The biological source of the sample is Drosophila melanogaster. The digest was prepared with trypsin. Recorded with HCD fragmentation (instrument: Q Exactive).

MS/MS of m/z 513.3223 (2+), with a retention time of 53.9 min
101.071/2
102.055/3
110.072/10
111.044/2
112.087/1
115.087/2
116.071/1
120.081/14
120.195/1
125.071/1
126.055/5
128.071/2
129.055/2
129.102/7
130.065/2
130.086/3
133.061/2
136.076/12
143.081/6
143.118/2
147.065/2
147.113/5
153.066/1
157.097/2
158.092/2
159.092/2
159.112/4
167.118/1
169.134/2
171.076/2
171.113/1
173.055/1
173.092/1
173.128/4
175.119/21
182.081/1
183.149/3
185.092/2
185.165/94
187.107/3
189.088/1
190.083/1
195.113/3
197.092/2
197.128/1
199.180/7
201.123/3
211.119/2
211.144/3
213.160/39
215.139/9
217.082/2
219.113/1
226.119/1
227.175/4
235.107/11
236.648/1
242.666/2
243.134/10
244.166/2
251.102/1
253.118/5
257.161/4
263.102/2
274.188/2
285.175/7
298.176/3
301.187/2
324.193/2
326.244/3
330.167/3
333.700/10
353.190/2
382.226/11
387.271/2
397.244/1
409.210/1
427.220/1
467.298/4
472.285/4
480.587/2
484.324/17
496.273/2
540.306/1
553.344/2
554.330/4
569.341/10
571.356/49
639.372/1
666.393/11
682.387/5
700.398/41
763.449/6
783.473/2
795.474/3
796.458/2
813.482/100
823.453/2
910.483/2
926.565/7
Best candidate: VILESPIVR
Probability: 0.99
Mods: none | Calculated mass: 1024.6281 Da | Mass error: +1.9 ppm | Bonds covered: 8 of 8 | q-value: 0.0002
What each peak is: 813.482: y7, 185.165: a2, 571.356: y5, 700.398: y6, 213.160: b2, 175.119: y1, 484.324: y4, 243.134: int(LE), 215.139: int(LE-CO), 199.180: int(IL-CO), 926.565: y8, 682.387: y6-H2O, 467.298: y4-NH3, 554.330: y5-NH3, 257.161: y2-NH3, 227.175: int(IL), 211.144: int(PI), 330.167: int(LES), 102.055: imm. E, 298.176: int(SPI), 183.149: int(PI-CO), 326.244: b3, 795.474: y7-H2O, 796.458: y7-NH3, 242.666: y4^2+, 157.097: int(SP-CO), 185.092: int(SP), 158.092: y1-NH3, 387.271: y3, 217.082: int(ES), 553.344: y5-H2O, 274.188: y2, 397.244: int(SPIV), 639.372: b6, 427.220: int(LESP), 189.088: int(ES-CO), 112.087: imm. R-NH3